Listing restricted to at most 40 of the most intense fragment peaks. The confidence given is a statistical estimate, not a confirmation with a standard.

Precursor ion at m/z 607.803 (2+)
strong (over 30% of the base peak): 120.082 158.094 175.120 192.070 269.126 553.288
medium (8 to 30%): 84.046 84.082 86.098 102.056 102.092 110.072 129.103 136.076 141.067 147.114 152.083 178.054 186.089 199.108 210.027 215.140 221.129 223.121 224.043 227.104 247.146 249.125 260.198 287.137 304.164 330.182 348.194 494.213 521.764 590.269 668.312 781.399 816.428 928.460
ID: NATFIDPSGHR
Probability: 0.99
Also possible: none
Matched intensity: 50% | Bond coverage: 6 of 10 | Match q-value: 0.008
Assigned peaks:
m/z 553.288: y5
m/z 175.120: y1
m/z 120.082: immonium F
m/z 269.126: b3-H2O
m/z 158.094: a2
m/z 86.098: immonium L/I
m/z 186.089: b2
m/z 110.072: immonium H
m/z 781.399: y7
m/z 668.312: y6
m/z 221.129: internal TF-CO
m/z 287.137: b3
m/z 928.460: y8
m/z 249.125: internal TF

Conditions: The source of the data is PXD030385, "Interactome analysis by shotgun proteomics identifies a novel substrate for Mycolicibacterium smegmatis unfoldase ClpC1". organism=Mycolicibacterium smegmatis MC2 155. Experimental condition: strain: MC2155; treatment: anti-FLAG co-immunoprecipitation. For digestion, trypsin was used. Tandem mass spectra were obtained on Q Exactive.